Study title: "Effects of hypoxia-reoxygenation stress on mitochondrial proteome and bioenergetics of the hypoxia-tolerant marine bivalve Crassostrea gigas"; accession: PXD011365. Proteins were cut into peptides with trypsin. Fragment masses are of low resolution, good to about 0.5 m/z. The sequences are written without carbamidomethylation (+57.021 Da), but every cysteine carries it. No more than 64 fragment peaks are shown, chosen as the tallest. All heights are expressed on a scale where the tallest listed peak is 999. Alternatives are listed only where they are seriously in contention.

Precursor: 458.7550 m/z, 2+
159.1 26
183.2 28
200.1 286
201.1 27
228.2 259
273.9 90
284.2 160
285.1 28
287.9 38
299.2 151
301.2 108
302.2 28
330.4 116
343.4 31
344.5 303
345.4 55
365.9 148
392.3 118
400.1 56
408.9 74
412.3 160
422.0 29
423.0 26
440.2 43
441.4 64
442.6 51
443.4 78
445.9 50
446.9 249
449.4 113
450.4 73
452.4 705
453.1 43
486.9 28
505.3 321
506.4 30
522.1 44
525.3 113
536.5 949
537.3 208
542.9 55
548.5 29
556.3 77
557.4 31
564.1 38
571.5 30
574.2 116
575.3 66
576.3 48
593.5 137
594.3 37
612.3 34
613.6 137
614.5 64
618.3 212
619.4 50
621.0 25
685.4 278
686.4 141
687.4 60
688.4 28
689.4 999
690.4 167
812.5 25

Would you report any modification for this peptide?
The answer is no.

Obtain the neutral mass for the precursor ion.
M = (m/z − 1.00728) × 2 = 915.495 Da.

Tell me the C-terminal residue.
Arginine, written R.

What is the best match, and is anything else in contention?
NIALLCGR
Reliability: secure

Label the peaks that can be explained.
200.1 -> a2; 228.2 -> b2; 299.2 -> b3; 392.3 -> y3; 412.3 -> b4; 505.3 -> y4; 506.4 -> y4 isotope; 525.3 -> b5; 618.3 -> y5; 619.4 -> y5 isotope; 685.4 -> b6; 686.4 -> b6 isotope; 689.4 -> y6; 690.4 -> y6 isotope

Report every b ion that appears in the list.
b2, b3, b4, b5 and b6.

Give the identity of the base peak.
m/z: 689.4 | Ion: y6 | Description: the last 6 residues (ALLCGR), charge 1+

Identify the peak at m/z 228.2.
At m/z 228.2: b2, corresponding to the first 2 residues (NI), charge 1+.